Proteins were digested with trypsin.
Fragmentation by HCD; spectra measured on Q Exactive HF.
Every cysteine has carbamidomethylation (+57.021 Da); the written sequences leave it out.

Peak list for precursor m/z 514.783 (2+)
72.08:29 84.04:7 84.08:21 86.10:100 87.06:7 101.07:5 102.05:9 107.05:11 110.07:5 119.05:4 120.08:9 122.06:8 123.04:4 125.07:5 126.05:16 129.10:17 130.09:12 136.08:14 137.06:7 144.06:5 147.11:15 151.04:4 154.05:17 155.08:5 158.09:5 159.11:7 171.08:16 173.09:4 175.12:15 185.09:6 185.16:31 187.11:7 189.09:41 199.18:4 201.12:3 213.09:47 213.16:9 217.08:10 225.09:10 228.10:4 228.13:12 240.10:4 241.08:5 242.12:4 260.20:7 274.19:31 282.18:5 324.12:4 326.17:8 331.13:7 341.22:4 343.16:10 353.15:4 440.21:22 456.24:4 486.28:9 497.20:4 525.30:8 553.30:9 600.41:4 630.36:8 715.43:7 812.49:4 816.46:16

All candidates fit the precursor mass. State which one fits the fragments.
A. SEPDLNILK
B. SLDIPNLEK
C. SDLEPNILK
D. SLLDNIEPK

Choice A, SEPDLNILK.

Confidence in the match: almost certain, 99%
Fragment ions: 147.11: y1 | 260.20: y2 | 600.41: y5 | 715.43: y6 | 812.49: y7 | 217.08: b2 | 129.10: y1-H2O | 130.09: y1-NH3 | 189.09: a2 | 326.17: internal-PDL | 341.22: internal-LNI | 343.16: internal-DLN | 440.21: internal-PDLN | 456.24: internal-DLNI | 553.30: internal-PDLNI | 84.04: Imm-E-H2O | 84.08: Imm-K-NH3 | 86.10: Imm-L/I | 87.06: Imm-N | 102.05: Imm-E